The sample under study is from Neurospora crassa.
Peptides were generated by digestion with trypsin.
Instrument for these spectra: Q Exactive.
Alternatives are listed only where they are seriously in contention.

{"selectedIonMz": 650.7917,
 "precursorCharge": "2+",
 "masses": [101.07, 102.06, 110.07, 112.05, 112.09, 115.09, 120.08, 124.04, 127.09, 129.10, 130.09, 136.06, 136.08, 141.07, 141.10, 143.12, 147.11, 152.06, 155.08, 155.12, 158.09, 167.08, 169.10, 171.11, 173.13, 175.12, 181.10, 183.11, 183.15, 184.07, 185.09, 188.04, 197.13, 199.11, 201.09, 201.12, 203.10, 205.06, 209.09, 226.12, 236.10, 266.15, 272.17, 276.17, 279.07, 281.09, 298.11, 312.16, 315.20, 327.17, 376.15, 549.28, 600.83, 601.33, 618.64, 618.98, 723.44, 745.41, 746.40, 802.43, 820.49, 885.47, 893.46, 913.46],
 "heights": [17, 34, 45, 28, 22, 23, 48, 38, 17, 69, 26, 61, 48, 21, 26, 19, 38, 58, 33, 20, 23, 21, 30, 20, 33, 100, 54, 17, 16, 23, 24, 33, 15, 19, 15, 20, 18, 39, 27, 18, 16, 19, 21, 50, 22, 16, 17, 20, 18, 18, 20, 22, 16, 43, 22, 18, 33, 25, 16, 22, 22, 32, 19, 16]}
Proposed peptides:
- GM(ox)LT(ph)GPVTC(cam)LR - 90%
Modified residues: oxidation on M2, phosphorylation on T4 and carbamidomethylation on C9
Chemical formula: C50H90N15O19PS2
Mass error: -2.2 ppm
Cleavages seen: 5 of 10
Protein match: 5-methyltetrahydropteroyltriglutamate--homocysteine S-methyltransferase (met-8, Q1K5P6)
Species: Neurospora crassa
Measured neutral mass: 1299.569 Da
Residues the ladder does not order: G1-M2, L3-T4, P6-V7, T8-L10
Assignments:
mz,ion
112.09,immonium R-NH3
141.07,b2-CH4SO
158.09,y1-NH3
175.12,y1
205.06,b2
549.28,y4
745.41,y6
802.43,y7
885.47,y8-H3PO4